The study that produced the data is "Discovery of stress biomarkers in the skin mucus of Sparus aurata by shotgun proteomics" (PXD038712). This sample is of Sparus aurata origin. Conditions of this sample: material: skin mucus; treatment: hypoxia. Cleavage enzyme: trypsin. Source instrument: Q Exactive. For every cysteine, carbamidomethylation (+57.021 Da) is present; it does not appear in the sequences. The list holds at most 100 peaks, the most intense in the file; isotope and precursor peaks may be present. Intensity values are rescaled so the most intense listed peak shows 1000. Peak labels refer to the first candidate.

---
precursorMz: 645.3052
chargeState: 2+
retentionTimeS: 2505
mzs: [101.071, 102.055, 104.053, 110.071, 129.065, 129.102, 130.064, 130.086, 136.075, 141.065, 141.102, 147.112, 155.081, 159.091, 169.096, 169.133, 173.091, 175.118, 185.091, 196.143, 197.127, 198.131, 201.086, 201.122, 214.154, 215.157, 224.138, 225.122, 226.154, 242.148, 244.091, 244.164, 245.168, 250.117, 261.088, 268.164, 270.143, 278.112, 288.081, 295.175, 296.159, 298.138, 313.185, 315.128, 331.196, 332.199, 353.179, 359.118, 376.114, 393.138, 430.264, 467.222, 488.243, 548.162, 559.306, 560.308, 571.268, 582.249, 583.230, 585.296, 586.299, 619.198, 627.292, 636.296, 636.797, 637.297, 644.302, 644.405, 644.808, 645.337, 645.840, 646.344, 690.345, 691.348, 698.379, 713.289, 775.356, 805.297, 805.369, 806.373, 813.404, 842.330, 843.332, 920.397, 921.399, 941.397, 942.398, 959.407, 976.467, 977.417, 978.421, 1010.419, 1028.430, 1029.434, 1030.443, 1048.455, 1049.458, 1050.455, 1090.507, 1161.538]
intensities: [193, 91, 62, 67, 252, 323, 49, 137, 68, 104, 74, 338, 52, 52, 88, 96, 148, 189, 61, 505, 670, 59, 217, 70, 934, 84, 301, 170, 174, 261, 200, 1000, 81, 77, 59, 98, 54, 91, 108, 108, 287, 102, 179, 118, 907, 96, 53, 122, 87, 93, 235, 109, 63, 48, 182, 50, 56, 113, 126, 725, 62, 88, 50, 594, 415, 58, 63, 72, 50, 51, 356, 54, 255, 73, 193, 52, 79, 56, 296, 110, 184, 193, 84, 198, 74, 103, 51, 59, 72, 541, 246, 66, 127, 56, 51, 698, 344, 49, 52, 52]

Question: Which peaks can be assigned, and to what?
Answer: 147.11 (y1 +K) | 244.16 (y2 +P) | 331.20 (y3 +S) | 430.26 (y4 +V) | 559.31 (y5 +E) | 690.35 (y6 +M) | 805.37 (y7 +D) | 920.40 (y8 +D) | 977.42 (y9 +G) | 1048.46 (y10 +A) | 1161.54 (y11 +L) | 242.15 (b2 +QL) | 313.19 (b3 +A) | 959.41 (b9) | 129.10 (y1-H2O) | 130.09 (y1-NH3) | 226.15 (y2-H2O) | 224.14 (b2-H2O) | 225.12 (b2-NH3) | 295.18 (b3-H2O) | 296.16 (b3-NH3) | 353.18 (b4-NH3) | 467.22 (b5-H2O) | 582.25 (b6-H2O) | 583.23 (b6-NH3) | 713.29 (b7-H2O) | 842.33 (b8-H2O) | 941.40 (b9-H2O) | 1028.43 (b10-H2O) | 101.07 (a1) | 214.15 (a2) | 636.30 (p-H2O²⁺) | 129.07 (int AG) | 185.09 (int SP) | 244.09 (int AGD) | 261.09 (int ME) | 288.08 (int GDD) | 359.12 (int AGDD) | 376.11 (int DME) | 102.06 (immonium E) | 104.05 (immonium M) | 215.16 (a2 M+1) | 245.17 (y2 M+1) | 332.20 (y3 M+1) | 560.31 (y5 M+1) | 636.80 (p-H2O²⁺ M+1) | 637.30 (p-H2O²⁺ M+2) | 691.35 (y6 M+1) | 806.37 (y7 M+1) | 843.33 (b8-H2O M+1) | 921.40 (y8 M+1) | 942.40 (b9-H2O M+1) | 978.42 (y9 M+1) | 1029.43 (b10-H2O M+1) | 1030.44 (b10-H2O M+2) | 1049.46 (y10 M+1) | 1050.46 (y10 M+2)

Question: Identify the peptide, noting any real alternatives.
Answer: QLAGDDMEVSPK
Confidence in the match: 99%
Runners-up: nothing close
Probable second peptide in the scan: AENYDIPPTDR (2+), giving 175.12 (y1) | 201.09 (b2) | 315.13 (b3) | 488.24 (y4) | 585.30 (y5) | 698.38 (y6) | 813.40 (y7) | 976.47 (y8) | 1090.51 (y9)